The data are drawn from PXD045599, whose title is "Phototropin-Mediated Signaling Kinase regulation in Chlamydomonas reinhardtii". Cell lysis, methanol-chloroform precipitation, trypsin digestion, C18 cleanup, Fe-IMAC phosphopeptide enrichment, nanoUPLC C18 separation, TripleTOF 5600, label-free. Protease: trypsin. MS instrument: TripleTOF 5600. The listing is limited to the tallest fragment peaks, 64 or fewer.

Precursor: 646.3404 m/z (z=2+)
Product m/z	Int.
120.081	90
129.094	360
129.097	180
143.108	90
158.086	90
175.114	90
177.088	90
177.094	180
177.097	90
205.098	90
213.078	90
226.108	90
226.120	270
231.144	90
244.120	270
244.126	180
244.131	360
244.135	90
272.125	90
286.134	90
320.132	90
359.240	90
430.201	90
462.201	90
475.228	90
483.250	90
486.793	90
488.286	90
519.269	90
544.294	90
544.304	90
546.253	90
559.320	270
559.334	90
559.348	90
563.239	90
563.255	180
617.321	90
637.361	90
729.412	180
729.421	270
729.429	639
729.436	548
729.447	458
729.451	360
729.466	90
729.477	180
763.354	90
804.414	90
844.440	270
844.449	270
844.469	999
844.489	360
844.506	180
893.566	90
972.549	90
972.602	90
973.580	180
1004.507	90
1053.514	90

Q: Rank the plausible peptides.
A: GFDKDGLAEALR
Confidence: 99%

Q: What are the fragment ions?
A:
| m/z | ion |
|---|---|
| 359.240 | y3 |
| 488.286 | y4 |
| 559.320 | y5 |
| 729.429 | y7 |
| 844.449 | y8 |
| 972.549 | y9 |
| 544.294 | y10^2 |
| 205.098 | b2 |
| 563.239 | b5 |
| 430.201 | b4-18 |
| 120.081 | imm. F |

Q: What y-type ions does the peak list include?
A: y3, y4, y5, y7, y8, y9 and y10.

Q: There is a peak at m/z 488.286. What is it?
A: The peak at m/z 488.286 comes from y4, that is, the last 4 residues (EALR), charge 1+.

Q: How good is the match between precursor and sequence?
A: Error in ppm: +7.3 (calculated m/z 646.3357).

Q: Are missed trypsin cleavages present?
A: The number of missed sites is 1: after K4.